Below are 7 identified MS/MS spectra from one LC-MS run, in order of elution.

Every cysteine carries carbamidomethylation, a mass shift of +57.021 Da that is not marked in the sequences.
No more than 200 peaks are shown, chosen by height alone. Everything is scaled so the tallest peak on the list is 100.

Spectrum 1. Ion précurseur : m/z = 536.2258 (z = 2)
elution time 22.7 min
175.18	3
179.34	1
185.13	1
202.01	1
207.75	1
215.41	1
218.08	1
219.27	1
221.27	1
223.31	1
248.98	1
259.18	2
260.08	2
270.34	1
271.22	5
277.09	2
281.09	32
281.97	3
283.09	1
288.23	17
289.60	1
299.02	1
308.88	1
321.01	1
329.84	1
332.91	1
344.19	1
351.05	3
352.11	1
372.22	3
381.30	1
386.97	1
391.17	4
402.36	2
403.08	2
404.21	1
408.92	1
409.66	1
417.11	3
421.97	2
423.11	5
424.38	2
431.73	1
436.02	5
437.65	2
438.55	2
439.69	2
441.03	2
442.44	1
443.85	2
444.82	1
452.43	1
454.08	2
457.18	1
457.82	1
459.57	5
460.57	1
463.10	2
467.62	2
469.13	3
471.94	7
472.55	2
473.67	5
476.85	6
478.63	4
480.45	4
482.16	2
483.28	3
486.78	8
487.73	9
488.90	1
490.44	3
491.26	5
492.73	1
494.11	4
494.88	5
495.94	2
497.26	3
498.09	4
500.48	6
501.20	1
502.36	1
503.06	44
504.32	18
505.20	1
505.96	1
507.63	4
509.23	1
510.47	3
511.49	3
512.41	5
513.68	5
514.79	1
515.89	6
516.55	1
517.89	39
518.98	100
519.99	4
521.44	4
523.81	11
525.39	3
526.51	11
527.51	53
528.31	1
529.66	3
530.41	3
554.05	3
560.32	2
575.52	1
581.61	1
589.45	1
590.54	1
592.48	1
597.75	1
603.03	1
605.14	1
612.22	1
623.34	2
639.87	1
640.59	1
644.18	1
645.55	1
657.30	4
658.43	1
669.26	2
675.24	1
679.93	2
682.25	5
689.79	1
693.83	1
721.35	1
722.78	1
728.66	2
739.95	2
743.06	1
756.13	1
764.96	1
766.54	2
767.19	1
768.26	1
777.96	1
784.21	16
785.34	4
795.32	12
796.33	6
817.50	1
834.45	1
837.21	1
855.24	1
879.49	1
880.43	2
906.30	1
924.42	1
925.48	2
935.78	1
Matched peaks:
y1 +R: 175.18
y2 +I: 288.23
y4 +DD: 517.89
y6 +NY: 795.32
b2 +M[Oxidation]E: 277.09
b3 +N: 391.17
b4 +Y: 554.05
b6 +DD: 784.21
y2-NH3: 271.22
precursor-H2O²⁺: 527.51
b6 13C: 785.34
y6 13C: 796.33
Sequences that fit:
#1 M[Oxidation]ENYDDIR | 99%
Chemical formula: C43H66N12O18S | Bonds covered: 5 of 7 | Order not fixed by the main ion series: M1-E2

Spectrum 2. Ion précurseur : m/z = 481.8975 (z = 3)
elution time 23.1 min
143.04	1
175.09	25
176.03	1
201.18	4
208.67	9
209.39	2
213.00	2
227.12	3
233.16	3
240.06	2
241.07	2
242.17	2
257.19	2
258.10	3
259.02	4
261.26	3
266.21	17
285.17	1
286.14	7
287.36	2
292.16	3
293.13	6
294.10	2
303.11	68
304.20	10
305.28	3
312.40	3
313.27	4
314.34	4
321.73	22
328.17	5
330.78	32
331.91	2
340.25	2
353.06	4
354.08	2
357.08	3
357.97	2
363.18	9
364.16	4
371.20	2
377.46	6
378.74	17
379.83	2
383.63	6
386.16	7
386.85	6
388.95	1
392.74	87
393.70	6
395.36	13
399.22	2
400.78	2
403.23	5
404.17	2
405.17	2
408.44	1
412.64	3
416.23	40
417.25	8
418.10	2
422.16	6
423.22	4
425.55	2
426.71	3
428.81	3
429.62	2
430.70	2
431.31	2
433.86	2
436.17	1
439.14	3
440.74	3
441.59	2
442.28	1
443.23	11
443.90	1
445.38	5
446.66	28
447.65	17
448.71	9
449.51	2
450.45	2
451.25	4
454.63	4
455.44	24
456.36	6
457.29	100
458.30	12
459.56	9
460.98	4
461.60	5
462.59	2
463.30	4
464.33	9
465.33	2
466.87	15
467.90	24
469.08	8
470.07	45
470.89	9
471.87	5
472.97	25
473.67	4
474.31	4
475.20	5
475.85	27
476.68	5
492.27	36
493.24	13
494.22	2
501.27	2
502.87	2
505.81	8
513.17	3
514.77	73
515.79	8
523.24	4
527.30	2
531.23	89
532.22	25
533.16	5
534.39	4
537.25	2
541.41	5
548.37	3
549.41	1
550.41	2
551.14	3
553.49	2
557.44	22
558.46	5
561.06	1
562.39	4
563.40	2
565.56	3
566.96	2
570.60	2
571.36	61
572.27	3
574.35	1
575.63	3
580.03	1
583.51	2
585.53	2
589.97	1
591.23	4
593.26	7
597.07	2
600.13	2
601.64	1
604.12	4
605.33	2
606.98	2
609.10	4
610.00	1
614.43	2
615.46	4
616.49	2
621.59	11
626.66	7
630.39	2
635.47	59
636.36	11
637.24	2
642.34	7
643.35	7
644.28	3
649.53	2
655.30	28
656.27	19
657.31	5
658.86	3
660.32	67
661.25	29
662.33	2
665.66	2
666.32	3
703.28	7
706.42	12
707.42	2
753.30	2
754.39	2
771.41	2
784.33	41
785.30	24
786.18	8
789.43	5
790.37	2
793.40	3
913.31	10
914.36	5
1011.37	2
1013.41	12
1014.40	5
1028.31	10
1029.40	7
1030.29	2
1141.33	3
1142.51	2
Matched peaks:
y1 +R: 175.09
y2 +Q: 303.11
y3 +I: 416.23
y3²⁺: 208.67
y4 +D: 531.23
y4²⁺: 266.21
y5 +E: 660.32
y5²⁺: 330.78
y6 +E: 789.43
y6²⁺: 395.36
b2 +KY: 292.16
b3 +A: 363.18
b4 +E: 492.27
b5 +Y: 655.30
b6 +E: 784.33
b6²⁺: 392.74
b7 +E: 913.31
b7²⁺: 457.29
b8 +D: 1028.31
b8²⁺: 514.77
b9²⁺ +I: 571.36
b10²⁺ +Q: 635.47
y5-H2O²⁺: 321.73
y7-H2O²⁺: 467.90
precursor-H2O³⁺: 475.85
y3 13C: 417.25
b4 13C: 493.24
y4 13C: 532.22
y5 13C: 661.25
b6 13C: 785.30
y6 13C: 790.37
b7 13C: 914.36
b8 13C: 1029.40
Sequences that fit:
#1 KYAEYEEDIQR | 99%
Chemical formula: C63H94N16O23 | Bonds covered: 9 of 10 | Order not fixed by the main ion series: K1-Y2

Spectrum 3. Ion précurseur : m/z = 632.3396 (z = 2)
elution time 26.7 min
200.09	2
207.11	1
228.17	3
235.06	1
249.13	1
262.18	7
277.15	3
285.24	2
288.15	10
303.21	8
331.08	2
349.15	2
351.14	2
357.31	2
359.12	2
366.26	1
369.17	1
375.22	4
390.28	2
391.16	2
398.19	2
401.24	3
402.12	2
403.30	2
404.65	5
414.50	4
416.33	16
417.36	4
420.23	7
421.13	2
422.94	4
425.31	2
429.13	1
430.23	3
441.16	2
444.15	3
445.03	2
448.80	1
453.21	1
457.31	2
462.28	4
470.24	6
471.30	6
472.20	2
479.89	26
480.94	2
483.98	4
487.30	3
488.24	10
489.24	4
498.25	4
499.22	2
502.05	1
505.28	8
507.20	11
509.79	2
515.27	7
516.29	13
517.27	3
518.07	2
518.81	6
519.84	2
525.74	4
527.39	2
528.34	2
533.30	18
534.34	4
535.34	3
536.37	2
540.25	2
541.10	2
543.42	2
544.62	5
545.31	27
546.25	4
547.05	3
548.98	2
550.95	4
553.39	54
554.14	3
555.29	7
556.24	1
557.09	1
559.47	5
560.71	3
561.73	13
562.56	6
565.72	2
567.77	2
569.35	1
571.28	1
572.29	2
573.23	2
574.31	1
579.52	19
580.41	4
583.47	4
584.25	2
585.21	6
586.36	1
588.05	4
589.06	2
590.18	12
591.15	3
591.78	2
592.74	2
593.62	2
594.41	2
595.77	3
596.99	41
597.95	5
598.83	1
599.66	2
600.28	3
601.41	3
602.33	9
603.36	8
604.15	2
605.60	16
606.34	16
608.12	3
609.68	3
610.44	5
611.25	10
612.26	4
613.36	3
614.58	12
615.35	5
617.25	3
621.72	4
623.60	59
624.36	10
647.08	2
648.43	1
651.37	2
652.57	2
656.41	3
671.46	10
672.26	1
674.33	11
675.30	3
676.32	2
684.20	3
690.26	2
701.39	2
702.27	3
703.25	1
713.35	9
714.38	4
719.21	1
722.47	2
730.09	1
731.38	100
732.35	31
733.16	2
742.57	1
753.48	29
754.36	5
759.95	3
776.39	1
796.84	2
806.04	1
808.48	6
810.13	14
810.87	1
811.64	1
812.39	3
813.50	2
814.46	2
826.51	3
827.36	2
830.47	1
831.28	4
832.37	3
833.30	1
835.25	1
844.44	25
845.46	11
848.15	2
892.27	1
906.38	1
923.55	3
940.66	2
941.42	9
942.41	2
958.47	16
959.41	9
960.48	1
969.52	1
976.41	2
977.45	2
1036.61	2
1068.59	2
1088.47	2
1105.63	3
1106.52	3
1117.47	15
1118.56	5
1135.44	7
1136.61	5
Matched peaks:
y2 +RK: 303.21
y3 +L: 416.33
y4 +E: 545.31
y5 +E: 674.33
y6 +G: 731.38
y7 +L: 844.44
y8 +N: 958.47
y8²⁺: 479.89
y9 +F: 1105.63
y9²⁺: 553.39
y10²⁺ +S: 596.99
b4: 420.23
b5 +L: 533.30
b6 +G: 590.18
b10: 1117.47
y6-H2O: 713.35
y8-NH3: 941.42
b3-H2O: 288.15
b5-H2O: 515.27
b5-NH3: 516.29
b7-NH3: 702.27
b8-NH3: 831.28
precursor-H2O²⁺: 623.60
y3 13C: 417.36
b4 13C: 421.13
b5-NH3 13C: 517.27
b5 13C: 534.34
y4 13C: 546.25
b6 13C: 591.15
y5 13C: 675.30
b7-NH3 13C: 703.25
y6 13C: 732.35
b8-NH3 13C: 832.37
y7 13C: 845.46
y8-NH3 13C: 942.41
y8 13C: 959.41
b10 13C: 1118.56
Sequences that fit:
#1 ASFNLGEELRK | 99%
Chemical formula: C55H90N16O18 | Bonds covered: 10 of 10 | Protein match: Phasin family protein (B2M23_01605, A0AAC9QRB7) | Taxon: Eubacterium limosum | Order not fixed by the main ion series: none

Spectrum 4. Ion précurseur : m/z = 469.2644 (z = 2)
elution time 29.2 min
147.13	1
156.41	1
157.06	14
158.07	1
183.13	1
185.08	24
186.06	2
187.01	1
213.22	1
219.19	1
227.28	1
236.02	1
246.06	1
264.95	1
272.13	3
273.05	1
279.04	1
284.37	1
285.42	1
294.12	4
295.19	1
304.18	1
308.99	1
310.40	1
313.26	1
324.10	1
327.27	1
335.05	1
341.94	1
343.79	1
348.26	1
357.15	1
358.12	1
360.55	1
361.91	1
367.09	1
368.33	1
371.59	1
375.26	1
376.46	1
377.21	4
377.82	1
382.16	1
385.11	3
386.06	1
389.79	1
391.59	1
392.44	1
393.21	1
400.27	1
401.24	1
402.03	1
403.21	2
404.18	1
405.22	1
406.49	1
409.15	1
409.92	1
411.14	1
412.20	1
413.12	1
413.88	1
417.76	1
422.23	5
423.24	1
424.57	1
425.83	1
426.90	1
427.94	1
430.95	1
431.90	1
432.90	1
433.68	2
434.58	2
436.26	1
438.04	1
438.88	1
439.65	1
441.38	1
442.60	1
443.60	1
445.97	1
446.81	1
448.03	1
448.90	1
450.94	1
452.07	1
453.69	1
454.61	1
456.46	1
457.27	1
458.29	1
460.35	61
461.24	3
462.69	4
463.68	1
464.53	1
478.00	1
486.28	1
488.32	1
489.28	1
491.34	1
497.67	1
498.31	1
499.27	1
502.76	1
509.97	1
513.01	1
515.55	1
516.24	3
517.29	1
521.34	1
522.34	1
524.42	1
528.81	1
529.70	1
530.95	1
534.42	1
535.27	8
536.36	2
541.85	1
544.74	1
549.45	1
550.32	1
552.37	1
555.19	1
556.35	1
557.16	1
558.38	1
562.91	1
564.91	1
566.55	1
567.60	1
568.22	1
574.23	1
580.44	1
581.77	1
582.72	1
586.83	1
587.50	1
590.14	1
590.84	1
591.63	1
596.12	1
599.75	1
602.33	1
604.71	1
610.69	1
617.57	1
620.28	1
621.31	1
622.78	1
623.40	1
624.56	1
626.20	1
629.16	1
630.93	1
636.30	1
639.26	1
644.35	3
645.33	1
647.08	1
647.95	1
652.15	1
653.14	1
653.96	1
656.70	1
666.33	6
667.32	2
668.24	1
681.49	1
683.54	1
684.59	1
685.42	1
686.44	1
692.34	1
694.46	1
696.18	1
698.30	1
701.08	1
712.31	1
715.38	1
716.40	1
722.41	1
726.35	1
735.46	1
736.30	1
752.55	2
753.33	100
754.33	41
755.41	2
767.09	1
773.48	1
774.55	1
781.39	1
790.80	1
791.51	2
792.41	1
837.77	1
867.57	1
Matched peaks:
y2 +FK: 294.12
y3 +Q: 422.23
y4 +I: 535.27
y5 +M: 666.33
y6 +S: 753.33
y6²⁺: 377.21
b2 +AI: 185.08
b3 +S: 272.13
b4 +M: 403.21
b5 +I: 516.24
b6 +Q: 644.35
b7 +F: 791.51
b4-H2O: 385.11
a2: 157.06
precursor-H2O²⁺: 460.35
b4 13C: 404.18
y3 13C: 423.24
b5 13C: 517.29
y4 13C: 536.36
b6 13C: 645.33
y5 13C: 667.32
y6 13C: 754.33
b7 13C: 792.41
Sequences that fit:
#1 AISMIQFK | 99%
Chemical formula: C43H72N10O11S | Bonds covered: 6 of 7 | Protein match: Fructose-1,6-bisphosphatase class 3 (fbp, A0AAC9W1U4) | Taxon: Eubacterium limosum | Order not fixed by the main ion series: A1-I2

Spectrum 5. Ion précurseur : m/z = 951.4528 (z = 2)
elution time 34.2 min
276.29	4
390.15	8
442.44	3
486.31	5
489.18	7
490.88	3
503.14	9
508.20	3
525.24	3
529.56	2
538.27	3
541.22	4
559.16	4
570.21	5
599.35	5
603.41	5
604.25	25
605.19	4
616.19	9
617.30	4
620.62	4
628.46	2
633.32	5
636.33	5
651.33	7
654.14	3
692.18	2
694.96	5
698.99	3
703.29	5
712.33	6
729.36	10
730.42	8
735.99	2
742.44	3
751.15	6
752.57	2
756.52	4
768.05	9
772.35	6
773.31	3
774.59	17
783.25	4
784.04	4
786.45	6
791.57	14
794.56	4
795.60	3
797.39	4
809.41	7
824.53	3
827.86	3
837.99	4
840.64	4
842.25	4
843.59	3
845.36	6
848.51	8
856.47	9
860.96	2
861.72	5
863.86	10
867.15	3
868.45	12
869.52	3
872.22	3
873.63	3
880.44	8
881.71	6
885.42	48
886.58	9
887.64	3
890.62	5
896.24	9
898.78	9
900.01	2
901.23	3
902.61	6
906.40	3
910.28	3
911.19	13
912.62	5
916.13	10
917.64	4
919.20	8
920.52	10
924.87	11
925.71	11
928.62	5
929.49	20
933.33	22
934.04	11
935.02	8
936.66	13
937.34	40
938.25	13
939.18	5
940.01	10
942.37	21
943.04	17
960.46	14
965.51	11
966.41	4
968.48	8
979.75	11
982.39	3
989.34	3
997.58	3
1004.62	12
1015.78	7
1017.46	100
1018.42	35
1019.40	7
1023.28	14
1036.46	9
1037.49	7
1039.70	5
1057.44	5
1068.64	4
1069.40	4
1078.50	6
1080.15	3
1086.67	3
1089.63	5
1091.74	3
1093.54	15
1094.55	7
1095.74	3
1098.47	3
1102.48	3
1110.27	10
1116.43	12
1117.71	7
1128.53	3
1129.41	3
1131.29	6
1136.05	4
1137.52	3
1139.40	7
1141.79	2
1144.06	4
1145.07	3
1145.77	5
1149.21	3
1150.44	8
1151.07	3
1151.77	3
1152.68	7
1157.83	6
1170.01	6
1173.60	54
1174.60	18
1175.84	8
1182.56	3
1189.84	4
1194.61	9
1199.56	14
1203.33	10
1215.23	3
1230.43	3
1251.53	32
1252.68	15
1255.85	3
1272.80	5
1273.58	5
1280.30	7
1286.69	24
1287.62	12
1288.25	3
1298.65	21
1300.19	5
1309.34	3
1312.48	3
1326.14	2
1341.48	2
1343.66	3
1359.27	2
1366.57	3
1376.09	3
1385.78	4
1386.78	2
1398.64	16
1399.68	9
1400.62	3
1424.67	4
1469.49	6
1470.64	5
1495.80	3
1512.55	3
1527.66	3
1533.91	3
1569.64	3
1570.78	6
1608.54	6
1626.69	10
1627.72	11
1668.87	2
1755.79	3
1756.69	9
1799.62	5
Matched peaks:
y4: 489.18
y5 +F: 636.33
y7 +ED: 880.44
y8 +G: 937.34
y9 +V: 1036.46
y10 +G: 1093.54
y11 +T: 1194.61
y12 +G: 1251.53
y13 +F: 1398.64
y15 +TA: 1570.78
b6: 651.33
b8 +GT: 809.41
b10 +GV: 965.51
b15: 1527.66
b16 +V: 1626.69
b17 +E: 1755.79
b6-H2O: 633.32
b9-H2O: 848.51
precursor-H2O²⁺: 942.37
y8 13C: 938.25
b10 13C: 966.41
y9 13C: 1037.49
y10 13C: 1094.55
y12 13C: 1252.68
y13 13C: 1399.68
b16 13C: 1627.72
Sequences that fit:
#1 SMITAFGTGVGEDFNVEK | 98%
Chemical formula: C83H128N20O29S | Bonds covered: 13 of 17 | Protein match: DNA gyrase subunit B (gyrB, A0AAC9QRW3) | Taxon: Eubacterium limosum | Order not fixed by the main ion series: S1-I3, T4-A5, E12-D13

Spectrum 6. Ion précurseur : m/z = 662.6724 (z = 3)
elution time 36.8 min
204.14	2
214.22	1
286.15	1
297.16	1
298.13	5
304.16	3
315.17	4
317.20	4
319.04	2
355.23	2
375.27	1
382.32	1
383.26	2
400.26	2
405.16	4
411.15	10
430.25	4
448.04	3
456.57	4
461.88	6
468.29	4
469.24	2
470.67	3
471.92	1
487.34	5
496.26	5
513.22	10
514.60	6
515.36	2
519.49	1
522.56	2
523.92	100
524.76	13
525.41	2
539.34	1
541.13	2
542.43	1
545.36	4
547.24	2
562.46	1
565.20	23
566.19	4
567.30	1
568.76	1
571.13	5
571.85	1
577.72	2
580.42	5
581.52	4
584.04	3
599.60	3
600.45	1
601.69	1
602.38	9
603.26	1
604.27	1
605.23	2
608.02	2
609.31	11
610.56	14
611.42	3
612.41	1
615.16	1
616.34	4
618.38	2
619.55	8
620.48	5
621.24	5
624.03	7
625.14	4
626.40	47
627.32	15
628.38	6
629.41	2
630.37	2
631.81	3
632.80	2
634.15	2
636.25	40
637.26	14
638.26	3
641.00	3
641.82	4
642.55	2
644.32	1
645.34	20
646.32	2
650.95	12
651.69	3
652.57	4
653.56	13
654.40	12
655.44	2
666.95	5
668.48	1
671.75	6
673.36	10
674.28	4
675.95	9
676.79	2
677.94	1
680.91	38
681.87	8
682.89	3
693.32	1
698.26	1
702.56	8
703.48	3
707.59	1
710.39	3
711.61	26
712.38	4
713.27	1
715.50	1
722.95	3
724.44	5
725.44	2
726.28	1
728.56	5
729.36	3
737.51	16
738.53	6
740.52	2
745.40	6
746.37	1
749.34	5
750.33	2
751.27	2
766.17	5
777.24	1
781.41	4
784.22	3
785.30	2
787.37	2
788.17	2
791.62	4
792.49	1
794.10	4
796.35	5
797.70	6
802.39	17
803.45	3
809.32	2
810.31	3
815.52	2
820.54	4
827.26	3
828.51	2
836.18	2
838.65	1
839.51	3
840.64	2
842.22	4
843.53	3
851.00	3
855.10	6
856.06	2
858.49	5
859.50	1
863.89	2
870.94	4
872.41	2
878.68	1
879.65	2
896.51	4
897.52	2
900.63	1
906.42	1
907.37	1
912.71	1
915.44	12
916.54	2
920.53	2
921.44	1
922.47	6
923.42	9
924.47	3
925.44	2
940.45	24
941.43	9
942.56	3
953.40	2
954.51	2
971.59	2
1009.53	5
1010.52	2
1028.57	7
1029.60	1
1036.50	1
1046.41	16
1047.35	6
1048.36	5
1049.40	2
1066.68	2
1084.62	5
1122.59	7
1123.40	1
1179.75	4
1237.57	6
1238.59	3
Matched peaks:
y2 +ER: 304.16
y3 +T: 405.16
y4 +C: 565.20
y5 +A: 636.25
y6 +L: 749.34
y7²⁺ +A: 411.15
y9 +PE: 1046.41
y9²⁺: 523.92
y12²⁺ +NSI: 680.91
y13²⁺ +I: 737.51
b5: 513.22
b6 +I: 626.40
b9 +NSI: 940.45
b12 +PEA: 1237.57
b13²⁺ +L: 675.95
b14²⁺ +A: 711.61
y7-H2O: 802.39
b6-NH3: 609.31
b9-NH3: 923.42
b12-H2O²⁺: 610.56
b14-H2O²⁺: 702.56
y4 13C: 566.19
b6 13C: 627.32
y5 13C: 637.26
y6 13C: 750.33
y7-H2O 13C: 803.45
b9-NH3 13C: 924.47
b9 13C: 941.43
y9 13C: 1047.35
b12 13C: 1238.59
Sequences that fit:
#1 GDLNLINSIPEALACTER | 99%
Chemical formula: C83H140N24O30S | Bonds covered: 9 of 17 | Order not fixed by the main ion series: G1-L5, N7-I9, P10-E11, E17-R18

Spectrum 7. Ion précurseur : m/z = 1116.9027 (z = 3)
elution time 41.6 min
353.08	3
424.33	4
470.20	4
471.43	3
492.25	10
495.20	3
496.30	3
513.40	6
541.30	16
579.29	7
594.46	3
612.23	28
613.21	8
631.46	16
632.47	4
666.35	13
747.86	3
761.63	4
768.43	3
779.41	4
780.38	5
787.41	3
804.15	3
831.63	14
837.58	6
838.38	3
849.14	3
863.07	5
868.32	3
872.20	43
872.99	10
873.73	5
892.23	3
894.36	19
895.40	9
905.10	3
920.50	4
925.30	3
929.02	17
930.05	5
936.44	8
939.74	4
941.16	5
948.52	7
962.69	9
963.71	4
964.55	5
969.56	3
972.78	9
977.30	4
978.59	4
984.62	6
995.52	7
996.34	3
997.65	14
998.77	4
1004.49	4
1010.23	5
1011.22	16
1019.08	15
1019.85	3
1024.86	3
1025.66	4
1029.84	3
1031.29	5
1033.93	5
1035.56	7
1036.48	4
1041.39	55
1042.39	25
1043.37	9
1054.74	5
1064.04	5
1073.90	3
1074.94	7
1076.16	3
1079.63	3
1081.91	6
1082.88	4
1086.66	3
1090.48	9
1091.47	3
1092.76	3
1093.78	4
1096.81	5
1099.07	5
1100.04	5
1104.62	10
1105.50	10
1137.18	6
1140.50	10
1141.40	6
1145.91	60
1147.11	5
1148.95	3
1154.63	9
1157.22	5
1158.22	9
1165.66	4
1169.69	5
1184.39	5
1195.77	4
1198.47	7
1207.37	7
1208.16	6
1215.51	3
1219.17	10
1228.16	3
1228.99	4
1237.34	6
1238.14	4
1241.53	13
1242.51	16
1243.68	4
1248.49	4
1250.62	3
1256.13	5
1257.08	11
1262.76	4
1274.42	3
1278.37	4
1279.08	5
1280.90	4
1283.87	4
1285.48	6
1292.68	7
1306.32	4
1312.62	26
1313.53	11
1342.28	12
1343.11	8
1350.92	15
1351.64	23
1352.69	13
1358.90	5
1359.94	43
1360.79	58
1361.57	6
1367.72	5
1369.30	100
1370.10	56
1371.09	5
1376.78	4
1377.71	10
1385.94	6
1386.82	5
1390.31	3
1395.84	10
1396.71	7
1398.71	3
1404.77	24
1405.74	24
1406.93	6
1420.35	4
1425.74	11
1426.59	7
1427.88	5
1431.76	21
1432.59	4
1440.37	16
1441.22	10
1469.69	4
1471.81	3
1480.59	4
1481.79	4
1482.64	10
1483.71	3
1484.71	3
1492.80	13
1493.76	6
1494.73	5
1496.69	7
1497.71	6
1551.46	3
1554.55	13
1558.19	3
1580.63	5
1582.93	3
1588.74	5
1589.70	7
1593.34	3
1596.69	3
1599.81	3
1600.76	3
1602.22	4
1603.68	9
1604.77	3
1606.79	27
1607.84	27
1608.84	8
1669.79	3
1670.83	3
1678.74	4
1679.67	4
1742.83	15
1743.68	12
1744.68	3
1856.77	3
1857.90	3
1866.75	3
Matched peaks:
y4: 492.25
y5 +S: 579.29
y6 +S: 666.35
y7 +L: 779.41
y8 +D: 894.36
y9 +F: 1041.39
y10 +V: 1140.50
y11 +T: 1241.53
y12 +A: 1312.62
y13 +I: 1425.74
y14 +G: 1482.64
y16 +PY: 1742.83
y16²⁺: 872.20
y17 +N: 1856.77
y17²⁺: 929.02
y18²⁺ +S: 972.78
y23²⁺: 1257.08
y26²⁺ +PGA: 1369.30
y27²⁺ +A: 1404.77
y28²⁺ +A: 1440.37
y30²⁺ +EV: 1554.55
y31²⁺ +V: 1603.68
b5: 470.20
b6 +A: 541.30
b7 +A: 612.23
b11: 936.44
b12 +V: 1035.56
b14 +EQ: 1292.68
b15 +L: 1405.74
b16 +S: 1492.80
b17 +N: 1606.79
b20²⁺ +PYG: 962.69
b21²⁺ +I: 1019.08
b24²⁺ +ATV: 1154.63
b27²⁺ +FDL: 1342.28
y27-H2O²⁺: 1395.84
b24-H2O²⁺: 1145.91
b25-H2O²⁺: 1219.17
a15: 1377.71
b7 13C: 613.21
y8 13C: 895.40
b12 13C: 1036.48
y9 13C: 1042.39
y10 13C: 1141.40
y12 13C: 1313.53
b15 13C: 1406.93
y13 13C: 1426.59
y14 13C: 1483.71
b16 13C: 1493.76
b17 13C: 1607.84
y16 13C: 1743.68
y17 13C: 1857.90
Sequences that fit:
#1 AAVEVAAPGAVVEQLSNPYGIATVFDLSSDETK | 99%
Chemical formula: C148H234N36O52 | Bonds covered: 23 of 32 | Order not fixed by the main ion series: E4-V5, P8-A10, E13-Q14, P18-Y19, D30-K33

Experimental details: Source species: Eubacterium limosum. Experimental condition: strain: ATCC 8486; genome: CP019962.1; material: cells; treatment: gamma-butyrobetaine as growth substrate; dose: 50 mM; medium: defined anaerobic low salt medium. The sample was digested using trypsin. Instrument = Orbitrap Fusion. Fragment tolerance: 0.5 m/z.